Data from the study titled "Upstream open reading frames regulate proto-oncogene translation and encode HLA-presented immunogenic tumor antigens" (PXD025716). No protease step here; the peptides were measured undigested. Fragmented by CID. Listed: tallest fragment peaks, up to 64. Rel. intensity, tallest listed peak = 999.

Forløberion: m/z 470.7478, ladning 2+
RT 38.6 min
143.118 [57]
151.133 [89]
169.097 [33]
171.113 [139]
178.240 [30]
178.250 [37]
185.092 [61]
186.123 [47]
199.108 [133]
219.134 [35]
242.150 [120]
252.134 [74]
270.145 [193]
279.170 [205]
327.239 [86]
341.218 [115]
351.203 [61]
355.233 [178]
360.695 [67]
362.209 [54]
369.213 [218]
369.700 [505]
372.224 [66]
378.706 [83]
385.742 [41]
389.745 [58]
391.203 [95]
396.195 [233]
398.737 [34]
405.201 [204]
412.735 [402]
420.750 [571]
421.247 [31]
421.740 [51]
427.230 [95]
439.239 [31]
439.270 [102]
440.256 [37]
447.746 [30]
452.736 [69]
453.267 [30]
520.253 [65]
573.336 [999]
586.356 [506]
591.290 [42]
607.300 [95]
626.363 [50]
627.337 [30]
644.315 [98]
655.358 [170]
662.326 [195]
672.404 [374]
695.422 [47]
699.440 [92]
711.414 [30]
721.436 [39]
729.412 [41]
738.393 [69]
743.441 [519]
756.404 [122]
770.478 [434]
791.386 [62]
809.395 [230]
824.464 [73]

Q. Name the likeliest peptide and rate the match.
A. SPTPHAAFL
Est. probability: 99%

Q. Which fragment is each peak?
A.
ion	m/z
y2	279.170
y4	421.247
y6	655.358
y7	756.404
y7²⁺	378.706
y8²⁺	427.230
b2	185.092
b5	520.253
b6	591.290
b7	662.326
b8	809.395
b8²⁺	405.201
y7-H2O	738.393
y7-H2O²⁺	369.700
b7-H2O	644.315
b8-H2O	791.386
b8-H2O²⁺	396.195
Probable co-eluting peptide: TPAVGRLEV, charge 2, m/z 471.27; its peaks: b2 199.108, b3 270.145, b4 369.213, y5 573.336, y6 672.404, b7 695.422, y7 743.441, b8 824.464